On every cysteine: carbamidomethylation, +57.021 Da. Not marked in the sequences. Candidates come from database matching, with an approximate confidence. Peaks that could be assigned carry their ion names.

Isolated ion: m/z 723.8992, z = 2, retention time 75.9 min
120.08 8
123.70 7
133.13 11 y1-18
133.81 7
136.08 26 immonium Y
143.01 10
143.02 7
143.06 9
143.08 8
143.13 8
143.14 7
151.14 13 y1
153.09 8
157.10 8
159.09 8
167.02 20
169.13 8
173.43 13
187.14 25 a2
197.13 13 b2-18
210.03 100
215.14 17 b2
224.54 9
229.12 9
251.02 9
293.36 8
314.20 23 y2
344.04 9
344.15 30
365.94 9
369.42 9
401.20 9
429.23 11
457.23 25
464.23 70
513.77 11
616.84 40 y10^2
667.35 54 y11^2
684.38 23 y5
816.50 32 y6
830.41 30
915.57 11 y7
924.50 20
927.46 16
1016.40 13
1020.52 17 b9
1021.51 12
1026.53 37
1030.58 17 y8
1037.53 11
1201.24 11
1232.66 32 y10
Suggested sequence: LTSDDVK(+4.03)EQIYK(+4.03) (confidence 0.99)
Modifications: a SILAC label on K7 and a SILAC label on K12
Molecular formula: C63H95[2H]8N15O23
Error: -1.0 ppm
Cleavages seen: 9 of 11
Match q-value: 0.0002
Species: Homo sapiens
Observed mass: 1445.784 Da
Residues the ladder does not order: S3-D4, E8-Q9

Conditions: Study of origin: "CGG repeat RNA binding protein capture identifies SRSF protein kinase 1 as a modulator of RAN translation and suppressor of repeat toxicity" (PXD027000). The specimen is from Homo sapiens. Triplex SILAC HEK293T, PP7-tagged RNA baits captured with PCP-3xFLAG on M2 FLAG beads; on-bead DTT reduction and trypsin digestion; 50 cm PepMap C18 nano-LC, 180 min gradient; Orbitrap Fusion. Recorded for this sample: strain: HEK293T; material: cells; extract: FLAG pull-down of PP7-tagged RNA. Enzyme used for proteolysis: trypsin. The instrument was Orbitrap Fusion, and the fragmentation method was HCD.